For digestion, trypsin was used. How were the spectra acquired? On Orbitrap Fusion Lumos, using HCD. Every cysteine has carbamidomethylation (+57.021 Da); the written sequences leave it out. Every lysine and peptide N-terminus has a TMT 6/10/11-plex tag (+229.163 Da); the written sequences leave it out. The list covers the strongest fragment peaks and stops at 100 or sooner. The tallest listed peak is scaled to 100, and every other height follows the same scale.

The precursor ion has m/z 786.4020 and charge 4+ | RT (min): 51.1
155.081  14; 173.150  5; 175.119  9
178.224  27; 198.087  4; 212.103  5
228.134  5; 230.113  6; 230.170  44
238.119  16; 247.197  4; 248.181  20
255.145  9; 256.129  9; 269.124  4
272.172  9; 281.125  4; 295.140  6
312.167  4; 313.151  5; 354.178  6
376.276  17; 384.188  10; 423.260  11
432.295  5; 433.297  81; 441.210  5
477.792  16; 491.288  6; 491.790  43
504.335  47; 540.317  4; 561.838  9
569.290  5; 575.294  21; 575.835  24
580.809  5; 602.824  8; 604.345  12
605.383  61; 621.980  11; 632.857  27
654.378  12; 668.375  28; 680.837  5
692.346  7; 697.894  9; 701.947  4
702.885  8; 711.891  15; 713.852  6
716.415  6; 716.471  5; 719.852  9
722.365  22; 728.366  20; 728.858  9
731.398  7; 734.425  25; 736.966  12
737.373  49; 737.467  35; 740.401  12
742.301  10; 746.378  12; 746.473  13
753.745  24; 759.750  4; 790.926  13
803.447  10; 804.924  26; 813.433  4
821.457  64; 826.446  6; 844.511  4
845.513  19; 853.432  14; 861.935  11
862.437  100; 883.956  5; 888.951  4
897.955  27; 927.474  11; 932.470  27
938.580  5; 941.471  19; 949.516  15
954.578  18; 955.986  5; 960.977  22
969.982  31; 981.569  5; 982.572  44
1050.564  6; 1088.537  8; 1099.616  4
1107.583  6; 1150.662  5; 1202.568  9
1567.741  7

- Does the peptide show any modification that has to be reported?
  No, none.

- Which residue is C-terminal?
  Lysine, symbol K.

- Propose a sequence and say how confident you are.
    EKEHPAGGASGEDASGPGTQSETAGK | 0.98

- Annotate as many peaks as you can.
  376.276: y1
433.297: y2
504.335: y3
605.383: y4
734.425: y5
821.457: y6
949.516: y7
1050.564: y8
1107.583: y9
602.824: y10 2+
716.471: b2
845.513: b3
423.260: b3 2+
982.572: b4
491.790: b4 2+
540.317: b5 2+
1150.662: b6
575.835: b6 2+
604.345: b7 2+
632.857: b8 2+
668.375: b9 2+
711.891: b10 2+
740.401: b11 2+
804.924: b12 2+
862.437: b13 2+
575.294: b13 3+
897.955: b14 2+
941.471: b15 2+
969.982: b16 2+
716.415: y5-H2O
803.447: y6-H2O
702.885: b10-H2O 2+
731.398: b11-H2O 2+
853.432: b13-H2O 2+
888.951: b14-H2O 2+
932.470: b15-H2O 2+
960.977: b16-H2O 2+
1088.537: b19-H2O 2+
954.578: a4
155.081: internal GP
212.103: internal GPG
230.113: internal TQ
238.119: internal PGT-H2O
256.129: internal PGT
313.151: internal ASGP
354.178: internal PAGGA
384.188: internal PGTQ
441.210: internal PAGGAS
230.170: whole tag

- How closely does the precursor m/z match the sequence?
  Calc. m/z 786.4019, error +0.2 ppm.

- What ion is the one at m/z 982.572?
  m/z: 982.572 | Ion: b4 | Description: the first 4 residues (EKEH), charge 1+

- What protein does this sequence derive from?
  Nuclear mitotic apparatus protein 1 (Numa1, E9Q7G0), residues 1085 to 1110.